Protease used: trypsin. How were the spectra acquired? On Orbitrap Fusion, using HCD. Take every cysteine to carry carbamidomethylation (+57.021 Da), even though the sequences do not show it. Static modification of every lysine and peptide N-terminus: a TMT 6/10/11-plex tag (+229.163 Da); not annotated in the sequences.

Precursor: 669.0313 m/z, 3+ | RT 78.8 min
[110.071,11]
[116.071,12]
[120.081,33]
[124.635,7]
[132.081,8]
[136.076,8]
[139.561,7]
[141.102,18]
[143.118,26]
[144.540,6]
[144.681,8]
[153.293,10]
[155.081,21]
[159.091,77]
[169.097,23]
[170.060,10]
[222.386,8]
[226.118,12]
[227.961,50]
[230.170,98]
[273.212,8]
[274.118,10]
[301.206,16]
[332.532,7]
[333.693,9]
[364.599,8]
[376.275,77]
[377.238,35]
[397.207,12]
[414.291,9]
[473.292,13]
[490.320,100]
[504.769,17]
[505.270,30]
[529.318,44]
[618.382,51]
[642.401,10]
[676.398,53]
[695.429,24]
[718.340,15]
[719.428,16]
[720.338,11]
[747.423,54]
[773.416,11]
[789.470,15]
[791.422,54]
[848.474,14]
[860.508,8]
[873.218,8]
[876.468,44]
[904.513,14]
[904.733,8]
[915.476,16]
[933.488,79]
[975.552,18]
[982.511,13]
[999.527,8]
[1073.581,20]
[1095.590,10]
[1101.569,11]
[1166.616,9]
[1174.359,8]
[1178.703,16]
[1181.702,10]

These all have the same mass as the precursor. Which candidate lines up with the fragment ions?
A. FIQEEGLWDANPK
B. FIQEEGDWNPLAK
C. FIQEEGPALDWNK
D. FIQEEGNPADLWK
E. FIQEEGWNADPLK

Option C. The number of matched b and y ions is 7 for A, 7 for B, 12 for C, 7 for D and 7 for E.

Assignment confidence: very high, 99%
Peak identities:
| m/z | ion |
|---|---|
| 120.081 | immonium F |
| 141.102 | int(PA-28) |
| 155.081 | int(GP) |
| 159.091 | immonium W |
| 169.097 | int(PA) |
| 226.118 | int(GPA) |
| 230.170 | cleaved tag |
| 376.275 | y1 |
| 377.238 | b1 |
| 397.207 | int(PALD) |
| 473.292 | y2-17 |
| 490.320 | b2 |
| 618.382 | b3 |
| 676.398 | y3 |
| 719.428 | a4 |
| 747.423 | b4 |
| 773.416 | y4-18 |
| 791.422 | y4 |
| 848.474 | a5 |
| 876.468 | b5 |
| 904.513 | y5 |
| 915.476 | b6-18 |
| 933.488 | b6 |
| 975.552 | y6 |
| 1073.581 | a8 |
| 1101.569 | b8 |